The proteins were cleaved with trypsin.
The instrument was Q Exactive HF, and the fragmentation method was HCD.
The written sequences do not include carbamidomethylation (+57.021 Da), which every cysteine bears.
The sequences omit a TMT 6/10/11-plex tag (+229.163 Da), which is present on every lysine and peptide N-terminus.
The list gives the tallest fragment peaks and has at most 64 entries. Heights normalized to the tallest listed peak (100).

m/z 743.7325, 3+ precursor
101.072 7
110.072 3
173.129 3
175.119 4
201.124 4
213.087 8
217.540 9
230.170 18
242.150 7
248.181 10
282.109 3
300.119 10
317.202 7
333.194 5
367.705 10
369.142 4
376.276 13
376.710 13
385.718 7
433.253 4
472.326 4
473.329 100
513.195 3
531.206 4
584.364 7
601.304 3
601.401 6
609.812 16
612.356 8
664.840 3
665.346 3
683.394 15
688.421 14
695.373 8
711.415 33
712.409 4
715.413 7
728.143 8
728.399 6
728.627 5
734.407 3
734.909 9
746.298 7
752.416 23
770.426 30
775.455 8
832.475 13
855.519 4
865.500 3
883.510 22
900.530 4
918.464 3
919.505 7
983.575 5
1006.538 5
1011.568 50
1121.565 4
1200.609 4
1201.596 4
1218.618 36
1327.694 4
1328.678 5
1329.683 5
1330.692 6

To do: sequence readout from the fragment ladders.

At charge 3+, a precursor m/z of 743.7325 gives a neutral mass of 2228.176 Da.

Here is the y series, read from the C-terminus and starting from water plus a proton (19.018):
y1 376.276: +357.258 = K(+229.16)
y2 473.329: +97.053 = P
y4 688.421: +215.092 = a gap, perhaps N + T, or Q + S
y5 775.455: +87.034 = S
y6 832.475: +57.020 = G
y7 919.505: +87.030 = S
y8 1006.538: +87.033 = S
y9 1121.565: +115.027 = D
y10 1218.618: +97.053 = P
Mass difference, last y ion to MH+: 1010.56 = a stretch of undetermined residues

b series | from N-terminus | start H+ (1.007):
b1 317.202: +316.195 = S with the terminal +229.16
b 612.356: +295.154 = a stretch of undetermined residues
b 683.394: +71.038 = A
b 770.426: +87.032 = S
b 883.510: +113.084 = L/I
b 1011.568: +128.058 = Q

Putting the steps together: S[295.154 Da]ASLQPDSSGS[215.092 Da]PK. This is not a full sequence. L stands for leucine or isoleucine, which have the same mass.

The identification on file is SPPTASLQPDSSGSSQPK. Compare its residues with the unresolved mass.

Gap 295.154 -> PPT (295.153)
Gap 215.092 -> SQ (215.091)
Peptide mass: 2228.169 Da (calculated).

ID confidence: near certain, 99%
Explained peaks:
* 473.329 = y(2)
* 1011.568 = b(8)
* 1218.618 = y(10)
* 770.426 = b(6)
* 752.416 = b(6)-H2O
* 883.510 = b(7)
* 230.170 = whole tag
* 609.812 = y(10)²⁺
* 683.394 = b(5)
* 688.421 = y(4)
* 832.475 = y(6)
* 376.276 = y(1)
* 300.119 = PDS internal
* 775.455 = y(5)
* 612.356 = b(4)
* 213.087 = PD internal
* 317.202 = b(1)
* 101.072 = Imm-Q
* 919.505 = y(7)
* 584.364 = y(3)-NH3
* 242.150 = LQ internal
* 1330.692 = y(11)-H2O 2nd isotope
* 1006.538 = y(8)
* 983.575 = a(8)
* 1329.683 = y(11)-H2O isotope
* 1328.678 = y(11)-H2O
* 531.206 = PDSSGS internal
* 1201.596 = y(10)-NH3
* 1121.565 = y(9)
* 855.519 = a(7)
* 1200.609 = y(10)-H2O
* 201.124 = SL internal
* 665.346 = y(11)-H2O²⁺ isotope
* 664.840 = y(11)-H2O²⁺
* 865.500 = b(7)-H2O
* 601.304 = y(10)-NH3²⁺
* 282.109 = PDS-H2O internal
* 173.129 = SL-CO internal